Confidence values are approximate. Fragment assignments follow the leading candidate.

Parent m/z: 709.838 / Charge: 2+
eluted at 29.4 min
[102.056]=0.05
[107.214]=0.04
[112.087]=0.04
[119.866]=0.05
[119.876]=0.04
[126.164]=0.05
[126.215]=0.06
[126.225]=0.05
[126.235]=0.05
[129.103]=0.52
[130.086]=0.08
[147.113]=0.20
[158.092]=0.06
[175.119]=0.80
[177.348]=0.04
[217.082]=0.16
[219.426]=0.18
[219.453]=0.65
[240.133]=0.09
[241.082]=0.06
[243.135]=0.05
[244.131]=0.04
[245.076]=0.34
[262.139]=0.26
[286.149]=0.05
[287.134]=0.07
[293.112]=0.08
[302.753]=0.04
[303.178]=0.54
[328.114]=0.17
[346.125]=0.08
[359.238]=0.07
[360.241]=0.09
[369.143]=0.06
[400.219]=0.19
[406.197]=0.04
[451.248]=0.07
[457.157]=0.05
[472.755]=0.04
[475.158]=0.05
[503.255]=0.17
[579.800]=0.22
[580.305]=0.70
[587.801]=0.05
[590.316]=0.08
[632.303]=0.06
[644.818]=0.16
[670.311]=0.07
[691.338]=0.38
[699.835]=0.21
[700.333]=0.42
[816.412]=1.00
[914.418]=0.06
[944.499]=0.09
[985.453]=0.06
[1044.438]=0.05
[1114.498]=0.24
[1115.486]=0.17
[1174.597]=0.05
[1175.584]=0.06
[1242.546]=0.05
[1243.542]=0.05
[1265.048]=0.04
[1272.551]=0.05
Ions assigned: 147.113 y(1); 262.139 y(2); 590.316 y(6); 816.412 y(8); 944.499 y(9); 472.755 y(9) 2+; 1174.597 y(11); 587.801 y(11) 2+; 245.076 b(2); 346.125 b(3); 475.158 b(4); 1044.438 b(10); 1272.551 b(12); 129.103 y(1)-H2O; 130.086 y(1)-NH3; 244.131 y(2)-H2O; 328.114 b(3)-H2O; 457.157 b(4)-H2O; 217.082 a(2); 102.056 Imm-E
Likeliest peptide: DETEKPEGSAIDK 99%
Mods: none
Molecular formula: C58H95N15O26
Theoretical neutral mass: 1417.6573 Da
Matched intensity: 34%
Bond coverage: 8 of 12
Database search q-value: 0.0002
Source protein: Microtubule-associated protein futsch (futsch, Q9W596)
Location: 4089-4101
Species: Drosophila melanogaster
Observed mass: 1417.661 Da
Order not fixed by the main ion series: D1-E2, P6-E7, G8-A10

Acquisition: Species sampled: Drosophila melanogaster. The sample: material: flight muscle. The peptides come from proteins digested with trypsin. Acquisition: HCD on Q Exactive HF.